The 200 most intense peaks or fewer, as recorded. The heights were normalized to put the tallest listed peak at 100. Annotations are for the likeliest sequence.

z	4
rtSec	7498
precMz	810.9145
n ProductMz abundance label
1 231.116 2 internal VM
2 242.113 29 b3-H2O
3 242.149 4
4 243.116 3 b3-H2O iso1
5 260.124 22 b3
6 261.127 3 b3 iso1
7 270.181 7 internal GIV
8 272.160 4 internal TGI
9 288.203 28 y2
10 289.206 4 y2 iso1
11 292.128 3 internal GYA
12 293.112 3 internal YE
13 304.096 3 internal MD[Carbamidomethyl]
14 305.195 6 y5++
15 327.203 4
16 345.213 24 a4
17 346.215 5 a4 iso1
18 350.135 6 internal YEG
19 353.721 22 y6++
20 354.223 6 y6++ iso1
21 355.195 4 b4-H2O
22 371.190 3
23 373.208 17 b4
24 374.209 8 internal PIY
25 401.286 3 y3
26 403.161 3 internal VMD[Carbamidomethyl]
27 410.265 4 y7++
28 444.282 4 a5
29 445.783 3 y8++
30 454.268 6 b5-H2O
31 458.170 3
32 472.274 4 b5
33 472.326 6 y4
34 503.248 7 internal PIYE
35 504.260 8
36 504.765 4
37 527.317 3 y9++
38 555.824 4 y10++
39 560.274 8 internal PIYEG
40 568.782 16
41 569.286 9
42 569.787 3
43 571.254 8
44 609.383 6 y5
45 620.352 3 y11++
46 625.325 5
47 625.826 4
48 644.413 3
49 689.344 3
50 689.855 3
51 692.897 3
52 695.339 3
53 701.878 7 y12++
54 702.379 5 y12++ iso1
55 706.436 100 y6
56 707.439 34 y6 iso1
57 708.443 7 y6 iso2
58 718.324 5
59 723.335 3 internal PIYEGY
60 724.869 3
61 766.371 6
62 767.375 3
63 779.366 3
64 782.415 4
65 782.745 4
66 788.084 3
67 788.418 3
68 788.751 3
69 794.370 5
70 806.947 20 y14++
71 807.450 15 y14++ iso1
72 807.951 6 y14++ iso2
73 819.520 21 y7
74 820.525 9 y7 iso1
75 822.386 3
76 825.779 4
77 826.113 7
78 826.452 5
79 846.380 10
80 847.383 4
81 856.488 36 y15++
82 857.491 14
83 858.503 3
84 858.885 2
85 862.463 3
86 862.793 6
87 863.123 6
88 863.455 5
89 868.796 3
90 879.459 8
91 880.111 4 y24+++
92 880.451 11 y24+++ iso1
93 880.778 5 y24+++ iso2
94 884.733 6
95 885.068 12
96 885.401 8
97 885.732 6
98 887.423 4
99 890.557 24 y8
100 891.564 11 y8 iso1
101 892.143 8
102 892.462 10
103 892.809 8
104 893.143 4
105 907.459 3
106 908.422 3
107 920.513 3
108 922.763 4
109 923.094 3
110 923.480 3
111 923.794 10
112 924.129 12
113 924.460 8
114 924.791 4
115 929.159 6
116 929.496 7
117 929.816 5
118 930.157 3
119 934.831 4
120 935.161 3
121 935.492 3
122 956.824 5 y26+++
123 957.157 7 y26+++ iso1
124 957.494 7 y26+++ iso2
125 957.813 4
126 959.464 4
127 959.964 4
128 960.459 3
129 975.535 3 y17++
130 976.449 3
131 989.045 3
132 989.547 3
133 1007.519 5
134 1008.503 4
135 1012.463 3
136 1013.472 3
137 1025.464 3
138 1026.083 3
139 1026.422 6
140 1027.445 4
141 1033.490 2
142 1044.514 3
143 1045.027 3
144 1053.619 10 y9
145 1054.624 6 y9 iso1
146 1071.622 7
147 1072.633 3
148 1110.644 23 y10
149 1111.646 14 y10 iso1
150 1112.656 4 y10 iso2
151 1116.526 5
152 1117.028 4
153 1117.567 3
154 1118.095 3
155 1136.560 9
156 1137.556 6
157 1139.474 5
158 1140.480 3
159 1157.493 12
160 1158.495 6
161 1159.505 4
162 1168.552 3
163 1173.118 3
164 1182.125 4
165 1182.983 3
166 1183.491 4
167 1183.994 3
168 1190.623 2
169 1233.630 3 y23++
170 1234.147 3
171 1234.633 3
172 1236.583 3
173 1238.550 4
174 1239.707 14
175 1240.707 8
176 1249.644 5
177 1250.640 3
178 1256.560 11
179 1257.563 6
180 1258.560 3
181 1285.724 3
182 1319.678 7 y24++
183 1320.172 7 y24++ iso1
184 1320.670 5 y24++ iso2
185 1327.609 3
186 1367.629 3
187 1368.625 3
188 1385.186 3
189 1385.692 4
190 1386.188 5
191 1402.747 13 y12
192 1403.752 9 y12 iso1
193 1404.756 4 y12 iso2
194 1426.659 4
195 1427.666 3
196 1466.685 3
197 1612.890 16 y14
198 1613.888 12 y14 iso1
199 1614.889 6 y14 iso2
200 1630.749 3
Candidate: TTGIVMD[Carbamidomethyl]SGDGVTHTVPIYEGYALPHAILR
Probability correct: 0.50
Runners-up: TTGIVMDSGD[Carbamidomethyl]GVTHTVPIYEGYALPHAILR, probability 0.25
Positional isomers that this scan does not fully resolve.
Measured neutral mass: 3239.629 Da

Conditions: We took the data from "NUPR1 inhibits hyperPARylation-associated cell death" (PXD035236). This one is from Homo sapiens. Sample conditions: strain: MiaPaCa-2; material: cell lysate immunoprecipitate; genotype: Flag-NUPR1 overexpression; treatment: control (complete DMEM); time: 24 h; extract: anti-Flag immunoprecipitation. Protein cleavage by trypsin. Fragmentation was carried out by HCD, with Q Exactive Plus as the instrument.